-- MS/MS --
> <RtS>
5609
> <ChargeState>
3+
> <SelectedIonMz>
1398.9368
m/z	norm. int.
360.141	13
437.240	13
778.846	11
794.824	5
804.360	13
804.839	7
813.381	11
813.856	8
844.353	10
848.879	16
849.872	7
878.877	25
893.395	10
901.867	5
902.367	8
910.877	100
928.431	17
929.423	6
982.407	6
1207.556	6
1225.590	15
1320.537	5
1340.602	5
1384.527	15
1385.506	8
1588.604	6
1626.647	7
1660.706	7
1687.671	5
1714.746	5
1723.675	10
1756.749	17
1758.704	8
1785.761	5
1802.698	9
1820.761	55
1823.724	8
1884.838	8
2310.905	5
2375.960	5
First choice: LGLGIDEDDPTVDDTSAAVTEEMPPLEGDDDTSRM[+15.9949]EEVD, probability 0.90
PTMs: oxidation on M35
Chemical formula: C170H268N42O77S2
Precursor error: +2.3 ppm
Bonds covered: 12 of 38
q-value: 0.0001
Protein's organism: Mus musculus
Neutral mass: 4193.789 Da
Order not fixed by the main ion series: L1-D8, P10-V12, D14-A17, T20-M23, L26-E27, G28-D31, T32-D39
Peak annotations: 910.88 y16²⁺ | 1820.76 y16 | 878.88 y16-CH4SO²⁺ | 928.43 b9 | 1756.75 y16-CH4SO | 1384.53 y12 | 1225.59 b12 | 360.14 TEE internal | 437.24 PPLE internal | 813.38 b8 | 1723.68 y15 | 1802.70 y16-H2O | 1884.84 b19 | 902.37 y16-NH3²⁺ | 1626.65 y14 | 982.41 y8 | 1207.56 b12-H2O | 1785.76 b18 | 1714.75 b17 | 901.87 y16-H2O²⁺ | 1340.60 b13 | 2310.91 y20

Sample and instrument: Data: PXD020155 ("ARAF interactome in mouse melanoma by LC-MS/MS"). The biological source of the sample is Mus musculus. Conditions of this sample: strain: NRAS-mutated mouse melanoma cells; material: cultured melanoma cells; medium: HAM F-12 with 10% fetal bovine serum; extract: anti-ARAF immunoprecipitation, on-bead tryptic digest. Proteins were subjected to digestion with trypsin. Spectra were acquired by HCD fragmentation; the instrument was Q Exactive HF-X.